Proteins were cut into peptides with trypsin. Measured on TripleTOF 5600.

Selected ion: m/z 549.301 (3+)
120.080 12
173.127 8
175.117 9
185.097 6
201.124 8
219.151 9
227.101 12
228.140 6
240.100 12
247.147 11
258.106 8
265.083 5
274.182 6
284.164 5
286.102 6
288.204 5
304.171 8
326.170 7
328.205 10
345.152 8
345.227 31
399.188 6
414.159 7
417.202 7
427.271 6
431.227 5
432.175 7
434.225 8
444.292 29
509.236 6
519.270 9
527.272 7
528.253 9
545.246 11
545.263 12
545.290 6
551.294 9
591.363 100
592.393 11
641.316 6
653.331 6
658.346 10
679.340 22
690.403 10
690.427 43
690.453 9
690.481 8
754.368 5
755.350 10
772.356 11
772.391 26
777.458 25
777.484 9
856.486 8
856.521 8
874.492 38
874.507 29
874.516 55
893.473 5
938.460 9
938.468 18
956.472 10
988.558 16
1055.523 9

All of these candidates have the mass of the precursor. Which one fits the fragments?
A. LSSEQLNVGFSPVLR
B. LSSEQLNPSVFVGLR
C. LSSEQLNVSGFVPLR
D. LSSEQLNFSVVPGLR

B, that is, LSSEQLNPSVFVGLR. Counting the matched b and y ions gives 9 for A, 16 for B, 9 for C and 10 for D.

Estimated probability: 0.99
Peak assignments: y5 at 591.363, y8 at 874.516, y6 at 690.427, y3 at 345.227, y4 at 444.292, b7 at 772.391, y7 at 777.458, y9 at 988.558, b5 at 545.263, immonium F at 120.080, internal VF at 247.147, b9 at 956.472, b7-NH3 at 755.350, b6 at 658.346, internal VF-CO at 219.151, b9-H2O at 938.460, y1 at 175.117, b10 at 1055.523, y8-H2O at 856.521, a2 at 173.127, b2 at 201.124, internal SSEQ at 432.175, b4 at 417.202, y4-NH3 at 427.271, b4-H2O at 399.188, b6-NH3 at 641.316, y2 at 288.204, internal PSVF at 431.227, b7-H2O at 754.368